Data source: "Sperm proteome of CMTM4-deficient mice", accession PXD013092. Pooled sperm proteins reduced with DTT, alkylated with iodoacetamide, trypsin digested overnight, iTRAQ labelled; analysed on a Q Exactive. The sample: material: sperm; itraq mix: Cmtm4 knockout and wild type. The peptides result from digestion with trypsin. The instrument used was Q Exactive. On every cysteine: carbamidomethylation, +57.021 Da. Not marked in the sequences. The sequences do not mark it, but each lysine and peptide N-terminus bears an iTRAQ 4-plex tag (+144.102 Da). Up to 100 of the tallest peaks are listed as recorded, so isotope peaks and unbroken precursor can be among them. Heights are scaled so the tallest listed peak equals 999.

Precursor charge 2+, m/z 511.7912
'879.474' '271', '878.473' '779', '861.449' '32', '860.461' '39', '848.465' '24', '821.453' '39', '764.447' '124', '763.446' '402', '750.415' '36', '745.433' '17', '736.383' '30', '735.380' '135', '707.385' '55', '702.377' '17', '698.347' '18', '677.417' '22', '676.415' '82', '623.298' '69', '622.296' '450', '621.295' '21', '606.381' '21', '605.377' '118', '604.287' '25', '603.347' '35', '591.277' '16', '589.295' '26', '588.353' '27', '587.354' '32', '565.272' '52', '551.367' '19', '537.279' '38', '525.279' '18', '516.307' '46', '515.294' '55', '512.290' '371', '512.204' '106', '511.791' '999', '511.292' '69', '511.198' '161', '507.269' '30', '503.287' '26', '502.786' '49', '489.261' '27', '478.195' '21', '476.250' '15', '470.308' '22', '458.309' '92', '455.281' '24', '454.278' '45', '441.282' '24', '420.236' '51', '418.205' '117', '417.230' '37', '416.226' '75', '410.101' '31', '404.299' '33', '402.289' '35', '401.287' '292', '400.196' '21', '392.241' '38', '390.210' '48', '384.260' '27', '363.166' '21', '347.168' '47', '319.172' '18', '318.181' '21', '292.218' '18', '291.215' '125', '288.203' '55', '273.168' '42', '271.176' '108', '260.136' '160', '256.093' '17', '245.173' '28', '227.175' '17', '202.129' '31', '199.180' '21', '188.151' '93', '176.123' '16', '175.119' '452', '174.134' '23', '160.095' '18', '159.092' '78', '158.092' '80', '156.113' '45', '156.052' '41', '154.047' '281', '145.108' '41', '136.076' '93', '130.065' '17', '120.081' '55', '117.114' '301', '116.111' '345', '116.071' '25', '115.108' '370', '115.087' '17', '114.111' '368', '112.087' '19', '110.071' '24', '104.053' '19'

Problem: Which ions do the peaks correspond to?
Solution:
511.791 → precursor 2+
175.119 → y1
622.296 → b5
763.446 → y7
512.290 → precursor 2+ M+1
115.108 → reporter ion
114.111 → reporter ion
116.111 → reporter ion
117.114 → reporter ion
401.287 → y3
260.136 → b1
735.380 → b6
764.447 → y7 M+1
605.377 → y5
418.205 → b3
271.176 → y2-NH3
458.309 → y4
676.415 → y6
158.092 → y1-NH3
623.298 → b5 M+1
120.081 → imm. F
707.385 → a6
288.203 → y2
565.272 → b4
502.786 → precursor-H2O 2+
390.210 → a3
347.168 → b2
145.108 → tag ion
537.279 → a4
402.289 → y3 M+1
736.383 → b6 M+1
384.260 → y3-NH3
503.287 → precursor-H2O 2+ M+1
604.287 → b5-H2O
441.282 → y4-NH3
848.465 → b7
677.417 → y6 M+1
363.166 → internal SAFG
199.180 → internal LL-CO
400.196 → b3-H2O
318.181 → internal FGL
606.381 → y5 M+1
112.087 → imm. R-NH3
319.172 → a2
227.175 → internal LL
745.433 → y7-H2O
176.123 → y1 M+1

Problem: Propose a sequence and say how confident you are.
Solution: {"DSAFGLLR": "confident, 99%"}

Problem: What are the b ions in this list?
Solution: b1, b2, b3, b4, b5, b6 and b7.

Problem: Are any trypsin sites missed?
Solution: No missed cleavages.

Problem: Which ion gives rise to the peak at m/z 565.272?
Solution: You are looking at b4 at m/z 565.272, which corresponds to the first 4 residues (DSAF), charge 1+.